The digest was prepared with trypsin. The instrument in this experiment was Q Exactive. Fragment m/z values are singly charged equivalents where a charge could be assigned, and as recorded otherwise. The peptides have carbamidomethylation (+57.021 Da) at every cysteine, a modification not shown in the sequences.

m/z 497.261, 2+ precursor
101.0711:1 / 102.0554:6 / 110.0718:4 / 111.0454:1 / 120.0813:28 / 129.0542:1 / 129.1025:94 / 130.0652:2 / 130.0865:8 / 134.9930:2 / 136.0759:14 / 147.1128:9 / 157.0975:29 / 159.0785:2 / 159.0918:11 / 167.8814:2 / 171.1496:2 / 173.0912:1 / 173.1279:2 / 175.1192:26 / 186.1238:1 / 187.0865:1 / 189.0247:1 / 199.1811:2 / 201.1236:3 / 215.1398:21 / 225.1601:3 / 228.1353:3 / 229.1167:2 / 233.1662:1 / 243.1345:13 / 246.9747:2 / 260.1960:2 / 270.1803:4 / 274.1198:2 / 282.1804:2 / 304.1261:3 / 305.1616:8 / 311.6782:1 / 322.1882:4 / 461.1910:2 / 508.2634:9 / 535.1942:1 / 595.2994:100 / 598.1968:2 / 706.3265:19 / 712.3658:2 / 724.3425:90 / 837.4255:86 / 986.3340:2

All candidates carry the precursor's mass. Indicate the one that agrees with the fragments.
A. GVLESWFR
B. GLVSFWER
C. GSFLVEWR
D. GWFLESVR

GVLESWFR, option A.

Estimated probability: 99%
Fragment matches:
immonium E 102.06
immonium F 120.08
a2 129.10
b2 157.10
immonium W 159.09
y1 175.12
internal-LE-CO 215.14
internal-LE 243.13
b3 270.18
internal-SW 274.12
y2-NH3 305.16
y2 322.19
y3 508.26
y4 595.30
y5-H2O 706.33
y5 724.34
y6 837.43